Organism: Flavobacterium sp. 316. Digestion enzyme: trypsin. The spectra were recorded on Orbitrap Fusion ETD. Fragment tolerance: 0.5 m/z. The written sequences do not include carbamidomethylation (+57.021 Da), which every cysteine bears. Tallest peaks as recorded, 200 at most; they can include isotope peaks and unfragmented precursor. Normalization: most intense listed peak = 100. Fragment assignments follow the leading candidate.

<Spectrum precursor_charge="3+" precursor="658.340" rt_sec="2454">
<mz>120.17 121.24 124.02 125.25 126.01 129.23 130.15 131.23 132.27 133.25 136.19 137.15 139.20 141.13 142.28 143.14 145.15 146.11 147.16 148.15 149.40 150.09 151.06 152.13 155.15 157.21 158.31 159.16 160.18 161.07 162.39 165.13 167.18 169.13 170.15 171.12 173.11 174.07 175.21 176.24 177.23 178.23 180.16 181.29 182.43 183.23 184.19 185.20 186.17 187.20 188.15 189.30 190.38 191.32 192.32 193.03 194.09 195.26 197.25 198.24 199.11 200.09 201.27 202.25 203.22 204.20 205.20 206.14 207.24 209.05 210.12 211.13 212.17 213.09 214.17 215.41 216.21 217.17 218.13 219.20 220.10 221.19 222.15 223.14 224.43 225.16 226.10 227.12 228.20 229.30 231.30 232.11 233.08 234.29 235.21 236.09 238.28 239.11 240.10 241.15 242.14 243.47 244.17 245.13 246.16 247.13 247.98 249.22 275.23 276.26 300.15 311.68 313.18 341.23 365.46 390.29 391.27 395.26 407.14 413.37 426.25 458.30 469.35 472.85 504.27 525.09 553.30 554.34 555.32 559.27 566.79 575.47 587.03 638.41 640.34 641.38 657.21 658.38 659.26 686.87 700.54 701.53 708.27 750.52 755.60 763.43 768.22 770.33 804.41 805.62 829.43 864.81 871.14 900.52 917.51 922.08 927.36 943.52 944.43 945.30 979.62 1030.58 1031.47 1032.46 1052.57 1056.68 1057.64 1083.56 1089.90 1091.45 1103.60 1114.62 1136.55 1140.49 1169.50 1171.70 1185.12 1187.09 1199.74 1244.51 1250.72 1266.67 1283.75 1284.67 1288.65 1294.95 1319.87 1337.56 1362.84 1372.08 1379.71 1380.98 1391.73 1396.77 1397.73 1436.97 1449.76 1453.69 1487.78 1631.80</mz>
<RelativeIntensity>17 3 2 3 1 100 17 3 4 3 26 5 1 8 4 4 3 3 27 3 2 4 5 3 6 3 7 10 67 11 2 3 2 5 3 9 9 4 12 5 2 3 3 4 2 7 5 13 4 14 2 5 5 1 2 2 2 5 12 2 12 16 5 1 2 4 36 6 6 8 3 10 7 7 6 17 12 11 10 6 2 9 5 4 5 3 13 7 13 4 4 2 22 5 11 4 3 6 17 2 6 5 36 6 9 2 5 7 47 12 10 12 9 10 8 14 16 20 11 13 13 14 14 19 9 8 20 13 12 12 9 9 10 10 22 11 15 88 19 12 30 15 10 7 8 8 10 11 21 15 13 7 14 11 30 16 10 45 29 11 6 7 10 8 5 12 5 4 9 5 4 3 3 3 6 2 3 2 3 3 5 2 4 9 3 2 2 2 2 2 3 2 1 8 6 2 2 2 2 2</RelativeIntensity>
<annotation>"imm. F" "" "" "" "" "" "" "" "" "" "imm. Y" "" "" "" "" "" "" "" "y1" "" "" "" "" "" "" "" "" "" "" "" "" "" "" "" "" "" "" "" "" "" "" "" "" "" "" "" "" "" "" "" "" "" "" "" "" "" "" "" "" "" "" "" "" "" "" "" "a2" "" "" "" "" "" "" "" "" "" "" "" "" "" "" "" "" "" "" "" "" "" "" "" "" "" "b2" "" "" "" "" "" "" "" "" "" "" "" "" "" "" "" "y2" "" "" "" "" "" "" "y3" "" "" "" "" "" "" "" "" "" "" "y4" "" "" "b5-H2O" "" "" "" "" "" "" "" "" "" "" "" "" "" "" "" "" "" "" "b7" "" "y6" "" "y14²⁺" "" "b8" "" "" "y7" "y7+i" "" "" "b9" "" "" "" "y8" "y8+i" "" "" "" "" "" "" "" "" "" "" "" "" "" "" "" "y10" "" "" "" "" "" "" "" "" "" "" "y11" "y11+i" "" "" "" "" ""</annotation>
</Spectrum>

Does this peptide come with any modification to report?
None.

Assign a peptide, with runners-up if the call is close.
MTSEKLNLINEFYDKK [0.99]

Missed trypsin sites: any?
Missed after K5 and K15; count 2.

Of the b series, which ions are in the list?
b2, b7, b8 and b9.

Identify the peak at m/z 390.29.
The peak at m/z 390.29 is y3: the last 3 residues (DKK), charge 1+.